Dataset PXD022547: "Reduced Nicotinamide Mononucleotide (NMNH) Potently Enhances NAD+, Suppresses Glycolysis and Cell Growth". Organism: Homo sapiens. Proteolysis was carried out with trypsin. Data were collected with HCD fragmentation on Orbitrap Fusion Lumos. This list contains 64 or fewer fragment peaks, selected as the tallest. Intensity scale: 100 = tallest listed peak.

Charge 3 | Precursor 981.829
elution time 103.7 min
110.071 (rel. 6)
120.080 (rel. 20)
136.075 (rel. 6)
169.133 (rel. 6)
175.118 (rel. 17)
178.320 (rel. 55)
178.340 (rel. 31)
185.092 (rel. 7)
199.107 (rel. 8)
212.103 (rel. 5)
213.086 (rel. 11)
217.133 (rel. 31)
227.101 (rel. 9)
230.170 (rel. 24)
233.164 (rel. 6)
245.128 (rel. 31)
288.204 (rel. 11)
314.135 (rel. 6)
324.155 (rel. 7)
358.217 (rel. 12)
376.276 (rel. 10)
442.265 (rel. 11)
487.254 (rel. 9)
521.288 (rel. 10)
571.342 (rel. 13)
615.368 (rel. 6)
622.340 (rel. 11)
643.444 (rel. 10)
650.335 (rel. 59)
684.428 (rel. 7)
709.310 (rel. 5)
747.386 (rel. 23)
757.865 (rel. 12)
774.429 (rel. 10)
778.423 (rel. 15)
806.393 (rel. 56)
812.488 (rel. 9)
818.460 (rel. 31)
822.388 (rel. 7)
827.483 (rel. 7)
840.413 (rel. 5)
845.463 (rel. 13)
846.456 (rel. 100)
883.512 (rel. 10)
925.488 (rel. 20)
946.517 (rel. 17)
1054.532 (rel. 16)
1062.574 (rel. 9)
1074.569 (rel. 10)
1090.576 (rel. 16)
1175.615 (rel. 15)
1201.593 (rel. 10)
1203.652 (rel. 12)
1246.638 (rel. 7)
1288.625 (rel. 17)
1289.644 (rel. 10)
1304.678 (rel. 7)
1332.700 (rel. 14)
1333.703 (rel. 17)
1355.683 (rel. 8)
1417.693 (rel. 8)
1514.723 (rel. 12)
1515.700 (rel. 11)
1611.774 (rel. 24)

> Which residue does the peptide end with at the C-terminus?
Arginine, i.e. R.

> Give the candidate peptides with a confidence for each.
(tmt)-YAGEPVPFIEPPESFEFYAQQLR
How sure: 0.99

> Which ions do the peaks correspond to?
120.080 -> immonium F | 136.075 -> immonium Y | 175.118 -> y1 | 199.107 -> internal-EP-CO | 217.133 -> internal-PF-CO | 227.101 -> internal-EP | 230.170 -> tag ion | 245.128 -> internal-PF | 288.204 -> y2 | 314.135 -> internal-PES | 324.155 -> internal-EPP | 487.254 -> internal-PFIE | 521.288 -> b3 | 622.340 -> a4 | 650.335 -> b4 | 747.386 -> b5 | 757.865 -> y12++ | 778.423 -> y6 | 806.393 -> y13++ | 818.460 -> a6 | 846.456 -> b6 | 925.488 -> y7 | 1054.532 -> y8 | 1062.574 -> a8 | 1090.576 -> b8 | 1201.593 -> y9 | 1203.652 -> b9 | 1288.625 -> y10 | 1332.700 -> b10 | 1333.703 -> b10 isotope | 1514.723 -> y12 | 1611.774 -> y13

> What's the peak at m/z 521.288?
The ion observed at m/z 521.288 is b3. It represents the first 3 residues (YAG), charge 1+.

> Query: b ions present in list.
b3, b4, b5, b6, b8, b9 and b10.